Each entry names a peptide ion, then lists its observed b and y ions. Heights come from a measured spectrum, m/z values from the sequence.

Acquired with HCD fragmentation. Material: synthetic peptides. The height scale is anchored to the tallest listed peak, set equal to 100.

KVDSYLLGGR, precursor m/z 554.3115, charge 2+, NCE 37
175.12 66 y1
228.17 6 b2
232.14 5 y2
289.16 12 y3
343.20 6 b3
402.25 20 y4
515.33 25 y5
678.39 21 y6
765.43 82 y7
880.45 100 y8
979.52 55 y9

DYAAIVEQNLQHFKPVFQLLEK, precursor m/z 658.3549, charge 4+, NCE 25
279.10 47 b2
350.13 49 b3
421.17 33 b4
487.29 8 y8 2+
534.26 12 b5
623.68 6 y15 3+
666.70 26 y16 3+
699.72 90 y17 3+
737.42 70 y18 3+
761.09 73 y19 3+
784.77 100 y20 3+
870.99 9 y14 2+
935.02 10 y15 2+
973.57 7 y8
999.54 24 y16 2+
1049.08 18 y17 2+

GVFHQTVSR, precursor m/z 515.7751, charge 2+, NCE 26
157.10 4 b2
175.12 17 y1
262.15 8 y2
304.17 3 b3
361.22 4 y3
364.20 51 y6 2+
428.72 4 b8 2+
437.73 100 y7 2+
441.22 17 b4
462.27 19 y4
487.26 7 y8 2+
569.28 11 b5
590.33 43 y5
727.38 35 y6
769.40 3 b7
856.43 7 b8
874.45 19 y7

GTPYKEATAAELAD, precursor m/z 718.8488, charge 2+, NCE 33
134.04 18 y1
159.08 23 b2
205.08 60 y2
256.13 3 b3
318.17 16 y3
419.19 4 b4
447.21 4 y4
460.23 11 b9 2+
495.75 14 b10 2+
547.29 4 b5
560.27 10 b11 2+
639.81 6 y12 2+
676.33 9 b6
690.33 14 y7
690.34 14 y13 2+
747.37 15 b7
848.41 9 b8
919.45 20 b9
990.49 29 b10
1018.51 3 y10
1119.53 100 b11
1232.62 7 b12
1278.62 4 y12

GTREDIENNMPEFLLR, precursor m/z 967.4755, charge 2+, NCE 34
175.12 100 y1
288.20 21 y2
315.18 24 b3
515.23 18 b9 2+
548.36 55 y4
559.25 69 b5
774.45 62 y6
801.37 21 b7
1019.53 17 y8
1029.46 24 b9
1133.58 54 y9
1160.50 59 b10
1262.62 45 y10
1375.70 87 y11
1386.60 41 b12
1533.66 19 b13
1619.77 15 y13

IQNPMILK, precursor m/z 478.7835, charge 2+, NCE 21
147.11 5 y1
242.15 51 b2
260.20 5 y2
301.19 1 y5 2+
356.19 10 b3
358.21 1 y6 2+
373.28 2 y3
422.24 13 y7 2+
504.32 1 y4
584.29 1 b5
601.37 26 y5
697.37 4 b6
715.42 100 y6
810.45 2 b7
843.48 19 y7

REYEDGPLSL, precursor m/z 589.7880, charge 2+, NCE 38
132.10 17 y1
219.13 28 y2
286.15 4 b2
347.15 3 b5 2+
375.66 1 b6 2+
424.18 1 b7 2+
429.27 1 y4
449.21 6 b3
524.24 1 b9 2+
578.26 10 b4
693.28 39 b5
750.31 100 b6
847.36 4 b7
960.44 12 b8
1047.47 2 b9

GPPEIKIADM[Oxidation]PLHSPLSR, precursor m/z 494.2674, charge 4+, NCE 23
155.08 10 b2
236.65 1 y4 2+
252.13 1 b3
280.16 1 y5 2+
348.69 1 y6 2+
368.22 1 b7 2+
381.18 1 b4
403.74 1 b8 2+
451.57 1 y12 3+
453.76 1 y8 2+
472.29 1 y4
472.58 1 b13 3+
494.26 32 b5
494.27 32 y13 3+
501.59 1 b14 3+
527.28 3 y9 2+
531.96 2 y14 3+
559.32 1 y5
574.98 2 y15 3+
584.79 1 y10 2+
607.33 100 y16 3+
620.31 2 y11 2+
622.36 1 b6
639.68 1 y17 3+
639.84 1 b12 2+
676.85 2 y12 2+
696.38 1 y6
708.37 1 b13 2+
740.90 1 y13 2+
751.89 1 b14 2+
797.44 1 y14 2+

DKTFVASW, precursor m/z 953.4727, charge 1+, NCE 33
205.10 39 y1
244.13 93 b2
292.13 65 y2
345.18 76 b3
363.17 14 y3
462.23 9 y4
492.25 100 b4
591.31 91 b5
609.30 8 y5
662.35 64 b6
749.38 33 b7
838.45 6 y7

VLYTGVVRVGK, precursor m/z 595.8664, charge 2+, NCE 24
147.11 3 y1
204.13 4 y2
213.16 47 b2
303.20 4 y3
357.73 1 y7 2+
376.22 16 b3
408.26 6 y8 2+
459.30 7 y4
477.27 10 b4
489.79 100 y9 2+
534.29 4 b5
546.33 29 y10 2+
558.37 17 y5
633.36 5 b6
657.44 10 y6
714.46 49 y7
732.43 2 b7
815.51 54 y8
888.53 4 b8
978.57 71 y9
987.60 3 b9
1044.62 2 b10
1091.66 4 y10

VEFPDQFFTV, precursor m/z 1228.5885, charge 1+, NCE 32
219.13 24 y2
229.12 100 b2
376.19 62 b3
588.27 22 b5
641.33 10 y5
716.33 87 b6
853.41 80 y7
863.39 81 b7
1000.48 54 y8
1010.46 15 b8

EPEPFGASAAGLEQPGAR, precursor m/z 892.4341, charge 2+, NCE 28
175.12 4 y1
227.10 18 b2
246.16 1 y2
303.18 3 y3
356.15 6 b3
400.23 66 y4
453.20 1 b4
528.29 25 y5
600.27 3 b5
657.33 25 y6
666.34 2 y14 2+
714.87 100 y15 2+
728.33 7 b7
770.42 11 y7
815.36 2 b8
827.44 59 y8
827.91 6 y17 2+
886.39 3 b9
898.47 51 y9
957.43 3 b10
969.51 35 y10
1056.54 75 y11
1127.58 24 y12
1184.60 49 y13
1256.58 1 b13
1331.67 6 y14
1384.64 1 b14
1428.72 17 y15
1557.77 2 y16

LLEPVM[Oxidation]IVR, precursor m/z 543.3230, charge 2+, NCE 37
175.12 31 y1
227.18 100 b2
267.66 1 y4 2+
274.19 19 y2
317.19 8 y5 2+
356.22 5 b3
365.72 52 y6 2+
387.27 25 y3
534.31 31 y4
633.38 18 y5
699.37 1 b6
730.43 66 y6
859.47 24 y7
972.55 4 y8